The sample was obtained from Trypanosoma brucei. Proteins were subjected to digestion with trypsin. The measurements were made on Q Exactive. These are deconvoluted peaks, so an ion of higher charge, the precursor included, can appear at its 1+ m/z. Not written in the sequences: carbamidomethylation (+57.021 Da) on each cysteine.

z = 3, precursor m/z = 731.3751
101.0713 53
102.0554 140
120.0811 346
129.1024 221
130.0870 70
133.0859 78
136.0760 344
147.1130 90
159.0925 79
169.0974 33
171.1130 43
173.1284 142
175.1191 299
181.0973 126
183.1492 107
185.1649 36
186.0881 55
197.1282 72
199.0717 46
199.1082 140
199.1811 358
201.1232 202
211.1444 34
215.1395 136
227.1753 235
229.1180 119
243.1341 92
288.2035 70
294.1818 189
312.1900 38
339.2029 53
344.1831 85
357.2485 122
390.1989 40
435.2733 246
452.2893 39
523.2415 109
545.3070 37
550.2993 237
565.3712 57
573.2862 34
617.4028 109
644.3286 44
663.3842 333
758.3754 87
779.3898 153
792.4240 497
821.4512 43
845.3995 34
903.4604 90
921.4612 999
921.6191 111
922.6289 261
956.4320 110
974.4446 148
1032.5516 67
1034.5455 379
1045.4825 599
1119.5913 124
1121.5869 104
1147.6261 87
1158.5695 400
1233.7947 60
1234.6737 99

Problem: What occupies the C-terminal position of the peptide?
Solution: It is arginine (R).

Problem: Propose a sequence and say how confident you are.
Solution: KSDLEANSEALIQ[Deamidated]EIDFLR [very high, 99%]

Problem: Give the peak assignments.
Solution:
102.0554: imm. E
120.0811: imm. F
175.1191: y1
186.0881: internal-AN
199.1082: b2-NH3
199.1811: internal-LI-CO
201.1232: internal-DL-CO
215.1395: internal-LE-CO
227.1753: internal-LI
229.1180: internal-DL
243.1341: internal-LE
288.2035: y2
435.2733: y3
523.2415: b10++
550.2993: y4
573.2862: b5
644.3286: b6
663.3842: y5
758.3754: b7
792.4240: y6
845.3995: b8
903.4604: y7-H2O
921.4612: y7
956.4320: b9-H2O
974.4446: b9
1034.5455: y8
1045.4825: b10
1147.6261: y9
1158.5695: b11

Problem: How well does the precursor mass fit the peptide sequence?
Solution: Expected m/z 731.3742; deviation +1.2 ppm.

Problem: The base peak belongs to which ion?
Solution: The identity of the m/z 921.4612 peak is y7: the last 7 residues (QEIDFLR), charge 1+.

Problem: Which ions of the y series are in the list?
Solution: y1, y2, y3, y4, y5, y6, y7, y8 and y9.